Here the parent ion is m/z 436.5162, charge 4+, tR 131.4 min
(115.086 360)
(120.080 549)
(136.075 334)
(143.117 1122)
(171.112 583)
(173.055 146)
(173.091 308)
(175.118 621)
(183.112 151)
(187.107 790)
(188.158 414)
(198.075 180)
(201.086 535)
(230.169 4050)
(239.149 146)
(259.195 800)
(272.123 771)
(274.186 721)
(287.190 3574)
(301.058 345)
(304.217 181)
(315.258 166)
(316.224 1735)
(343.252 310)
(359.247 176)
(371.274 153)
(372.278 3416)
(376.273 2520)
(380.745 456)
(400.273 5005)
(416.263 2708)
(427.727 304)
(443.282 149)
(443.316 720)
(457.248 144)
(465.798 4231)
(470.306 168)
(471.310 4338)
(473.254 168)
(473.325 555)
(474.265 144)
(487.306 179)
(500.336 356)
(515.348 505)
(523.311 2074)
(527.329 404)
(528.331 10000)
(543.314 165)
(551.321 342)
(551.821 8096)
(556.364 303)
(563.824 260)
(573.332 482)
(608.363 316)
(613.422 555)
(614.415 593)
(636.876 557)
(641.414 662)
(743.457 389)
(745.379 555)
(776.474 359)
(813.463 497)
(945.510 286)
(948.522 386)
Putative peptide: [TMT6plex]-GIAGLGDVAEVRK[TMT6plex] (prob. 0.99)
Modified residues: a TMT 6/10/11-plex tag on the N-terminus and a TMT 6/10/11-plex tag on K13; Intensity explained: 85%; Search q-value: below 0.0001; Order taken from the database: V11-R12
Peak labels:
(115.086 360) "none"
(120.080 549) "none"
(136.075 334) "none"
(143.117 1122) "int(GL-CO)"
(171.112 583) "int(GL)"
(173.055 146) "int(GD)"
(173.091 308) "int(AE-CO)"
(175.118 621) "none"
(183.112 151) "none"
(187.107 790) "none"
(188.158 414) "none"
(198.075 180) "none"
(201.086 535) "int(AE)"
(230.169 4050) "cleaved tag"
(239.149 146) "none"
(259.195 800) "a1"
(272.123 771) "int(GDV)"
(274.186 721) "none"
(287.190 3574) "b1"
(301.058 345) "none"
(304.217 181) "none"
(315.258 166) "none"
(316.224 1735) "y3++"
(343.252 310) "none"
(359.247 176) "y1-NH3"
(371.274 153) "none"
(372.278 3416) "a2"
(376.273 2520) "y1"
(380.745 456) "y4++"
(400.273 5005) "b2"
(416.263 2708) "y5++"
(427.727 304) "none"
(443.282 149) "none"
(443.316 720) "a3"
(457.248 144) "none"
(465.798 4231) "y6++"
(470.306 168) "none"
(471.310 4338) "b3"
(473.254 168) "none"
(473.325 555) "none"
(474.265 144) "none"
(487.306 179) "none"
(500.336 356) "a4"
(515.348 505) "y2-NH3"
(523.311 2074) "y7++"
(527.329 404) "none"
(528.331 10000) "b4"
(543.314 165) "none"
(551.321 342) "none"
(551.821 8096) "y8++"
(556.364 303) "none"
(563.824 260) "none"
(573.332 482) "none"
(608.363 316) "y9++"
(613.422 555) "a5"
(614.415 593) "y3-NH3"
(636.876 557) "y10++"
(641.414 662) "b5"
(743.457 389) "y4-NH3"
(745.379 555) "none"
(776.474 359) "none"
(813.463 497) "b7"
(945.510 286) "none"
(948.522 386) "none"

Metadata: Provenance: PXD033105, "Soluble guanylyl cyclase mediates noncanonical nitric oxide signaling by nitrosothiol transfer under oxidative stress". Species listed for the study: Mus musculus and Rattus norvegicus. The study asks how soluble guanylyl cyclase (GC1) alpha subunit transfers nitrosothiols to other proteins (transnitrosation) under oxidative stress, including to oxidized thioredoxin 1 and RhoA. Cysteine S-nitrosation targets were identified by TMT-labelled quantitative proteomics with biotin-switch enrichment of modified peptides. Proteins digested with trypsin, TMT 10-plex labelled, pooled, high-pH RP fractionated; biotinylated (formerly S-nitrosated) peptides enriched by avidin affinity; nano-LC C18 on Orbitrap, data-dependent CID MS/MS. Protease for the digest: trypsin. Acquisition was done on Q Exactive HF.